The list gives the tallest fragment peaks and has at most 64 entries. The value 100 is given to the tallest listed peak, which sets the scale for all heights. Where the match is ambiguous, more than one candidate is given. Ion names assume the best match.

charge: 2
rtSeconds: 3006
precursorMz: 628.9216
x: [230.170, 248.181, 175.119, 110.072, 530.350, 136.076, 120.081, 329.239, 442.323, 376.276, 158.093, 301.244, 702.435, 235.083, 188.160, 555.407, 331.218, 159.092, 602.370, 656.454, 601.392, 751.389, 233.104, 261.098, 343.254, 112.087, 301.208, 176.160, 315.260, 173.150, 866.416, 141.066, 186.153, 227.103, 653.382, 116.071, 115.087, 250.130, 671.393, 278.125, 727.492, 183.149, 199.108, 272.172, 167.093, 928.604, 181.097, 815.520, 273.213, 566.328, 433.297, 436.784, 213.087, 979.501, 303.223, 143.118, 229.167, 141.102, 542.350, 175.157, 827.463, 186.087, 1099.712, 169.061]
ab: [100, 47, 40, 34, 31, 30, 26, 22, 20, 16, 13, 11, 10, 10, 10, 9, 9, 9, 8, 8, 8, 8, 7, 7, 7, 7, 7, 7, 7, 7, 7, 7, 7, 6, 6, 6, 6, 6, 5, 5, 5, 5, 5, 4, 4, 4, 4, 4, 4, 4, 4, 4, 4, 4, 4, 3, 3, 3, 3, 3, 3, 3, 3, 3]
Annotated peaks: 376.276 y1, 433.297 y2, 530.350 y3, 601.392 y4, 702.435 y5, 815.520 y6, 928.604 y7, 329.239 b1, 442.323 b2, 555.407 b3, 656.454 b4, 727.492 b5, 301.244 a1, 230.170 cleaved tag
Leading candidate: (tmt)-VLITAPGK(tmt)
Conf.: 99%
Also possible: nothing close
Modified residues: a TMT 6/10/11-plex tag on the N-terminus and a TMT 6/10/11-plex tag on K8 | Elemental formula: C53[13C]8H107N11[15N]2O14 | Monoisotopic mass: 1255.8270 Da | Cleavages seen: 7 of 7 | Protein: Glyceraldehyde-3-phosphate dehydrogenase (gap2, Q9R6W2) | Location: 119-126 | Protein's organism: Synechococcus elongatus | Residues whose order the peaks leave open: none

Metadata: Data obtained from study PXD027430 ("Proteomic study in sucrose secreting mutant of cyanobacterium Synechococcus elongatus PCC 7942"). The sample was obtained from Synechococcus elongatus PCC 7942 = FACHB-805. Experimental condition: strain: PCC 7942. Cleaved with trypsin. Analysis was carried out on Q Exactive HF.